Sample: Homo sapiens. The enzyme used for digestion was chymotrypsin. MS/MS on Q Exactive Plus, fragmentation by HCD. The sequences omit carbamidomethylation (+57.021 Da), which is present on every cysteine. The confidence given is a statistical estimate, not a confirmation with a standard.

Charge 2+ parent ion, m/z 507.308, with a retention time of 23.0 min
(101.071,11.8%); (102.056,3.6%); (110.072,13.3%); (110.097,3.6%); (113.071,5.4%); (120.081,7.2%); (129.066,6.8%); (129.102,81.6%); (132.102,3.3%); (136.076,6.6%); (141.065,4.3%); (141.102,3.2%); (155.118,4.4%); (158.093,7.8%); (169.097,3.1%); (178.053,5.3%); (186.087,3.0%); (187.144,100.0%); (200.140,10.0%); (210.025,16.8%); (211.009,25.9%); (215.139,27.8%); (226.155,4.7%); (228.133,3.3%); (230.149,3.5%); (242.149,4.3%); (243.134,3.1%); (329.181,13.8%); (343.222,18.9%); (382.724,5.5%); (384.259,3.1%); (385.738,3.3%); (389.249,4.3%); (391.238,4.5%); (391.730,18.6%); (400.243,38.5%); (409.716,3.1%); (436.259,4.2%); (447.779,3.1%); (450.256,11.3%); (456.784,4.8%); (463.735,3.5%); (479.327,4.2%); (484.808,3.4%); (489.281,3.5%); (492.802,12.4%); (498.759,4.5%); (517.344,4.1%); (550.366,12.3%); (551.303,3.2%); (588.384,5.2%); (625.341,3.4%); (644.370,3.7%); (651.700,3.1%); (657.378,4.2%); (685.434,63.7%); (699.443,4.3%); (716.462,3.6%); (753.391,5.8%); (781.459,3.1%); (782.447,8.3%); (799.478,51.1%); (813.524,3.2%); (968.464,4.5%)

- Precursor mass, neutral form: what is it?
  1012.601 Da, from (m/z − 1.00728) × 2.

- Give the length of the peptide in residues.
  Peptide length = 9 residues.

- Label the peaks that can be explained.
  102.056 y1-18, 141.102 internal-PA-28, 169.097 internal-PA, 187.144 a2, 200.140 internal-AK, 215.139 b2, 228.133 internal-IN, 329.181 b3, 343.222 y6^2, 382.724 b7-17^2, 389.249 y3, 391.238 b7^2, 391.730 y7-17^2, 400.243 y7^2, 447.779 b8^2, 456.784 y8^2, 517.344 y4, 588.384 y5, 685.434 y6, 781.459 b7, 782.447 y7-17, 799.478 y7

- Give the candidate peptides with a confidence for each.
  TINPAKRIT, 0.99